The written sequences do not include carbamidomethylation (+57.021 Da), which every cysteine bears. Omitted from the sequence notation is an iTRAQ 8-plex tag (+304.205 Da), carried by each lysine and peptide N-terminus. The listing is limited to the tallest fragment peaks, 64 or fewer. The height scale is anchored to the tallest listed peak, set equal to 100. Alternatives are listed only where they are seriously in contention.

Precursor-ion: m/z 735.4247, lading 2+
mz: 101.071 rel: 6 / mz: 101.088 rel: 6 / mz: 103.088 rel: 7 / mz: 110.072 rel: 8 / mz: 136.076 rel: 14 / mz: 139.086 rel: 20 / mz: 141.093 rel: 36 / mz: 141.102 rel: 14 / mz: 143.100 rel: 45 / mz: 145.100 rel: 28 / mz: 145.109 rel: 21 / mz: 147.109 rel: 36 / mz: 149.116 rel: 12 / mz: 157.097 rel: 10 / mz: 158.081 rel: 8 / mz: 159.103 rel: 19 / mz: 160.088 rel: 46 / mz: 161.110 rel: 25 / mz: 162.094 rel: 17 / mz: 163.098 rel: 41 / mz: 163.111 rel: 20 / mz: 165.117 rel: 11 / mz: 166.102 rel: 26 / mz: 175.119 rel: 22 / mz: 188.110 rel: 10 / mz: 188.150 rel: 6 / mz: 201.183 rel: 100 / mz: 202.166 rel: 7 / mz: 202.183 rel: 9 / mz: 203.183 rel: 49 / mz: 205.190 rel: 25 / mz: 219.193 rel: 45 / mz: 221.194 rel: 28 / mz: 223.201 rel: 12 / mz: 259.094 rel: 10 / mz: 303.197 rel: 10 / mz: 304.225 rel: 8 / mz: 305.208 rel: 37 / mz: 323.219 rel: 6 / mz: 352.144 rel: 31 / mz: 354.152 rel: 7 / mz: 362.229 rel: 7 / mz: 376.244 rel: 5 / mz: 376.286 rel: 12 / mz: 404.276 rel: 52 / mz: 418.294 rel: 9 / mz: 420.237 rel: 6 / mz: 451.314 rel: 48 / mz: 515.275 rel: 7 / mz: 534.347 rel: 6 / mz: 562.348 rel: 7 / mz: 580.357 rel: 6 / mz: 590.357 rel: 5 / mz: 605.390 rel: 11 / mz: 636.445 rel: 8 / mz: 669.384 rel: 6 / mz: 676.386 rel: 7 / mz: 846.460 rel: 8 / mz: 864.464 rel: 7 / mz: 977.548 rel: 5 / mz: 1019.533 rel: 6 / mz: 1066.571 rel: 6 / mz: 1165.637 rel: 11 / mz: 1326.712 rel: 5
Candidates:
1. VWNSVEK	90%
PTMs: only the fixed ones
Formula: C53[13C]14H108N16[15N]2O18
Calculated mass: 1468.8499 Da
Precursor mass error: -10.3 ppm
Bond coverage: 4 of 6
Protein: 4-hydroxy-3-methylbut-2-enyl diphosphate reductase (ispH, B0JVA7)
Location: 163-169
Protein's organism: Microcystis aeruginosa
Precursor neutral mass: 1468.835 Da
Ion assignments:
* 451.31 = y1
* 580.36 = y2
* 1066.57 = y6
* 404.28 = b1
* 590.36 = b2
* 1019.53 = b6
* 562.35 = y2-H2O
* 376.29 = a1
* 305.21 = tag ion

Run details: The sample was taken from Microcystis aeruginosa. The sample: strain: FACHB-905; material: cells; medium: BG-11 with varied phosphorus; time: 7 days; mixed conditions: phosphorus 5.4 mg/L (2 replicates), 0.054 mg/L (3 replicates), 0 mg/L (3 replicates); fraction: SCX fraction 9. Protease for the digest: trypsin. Fragmentation by HCD; spectra measured on Q Exactive HF.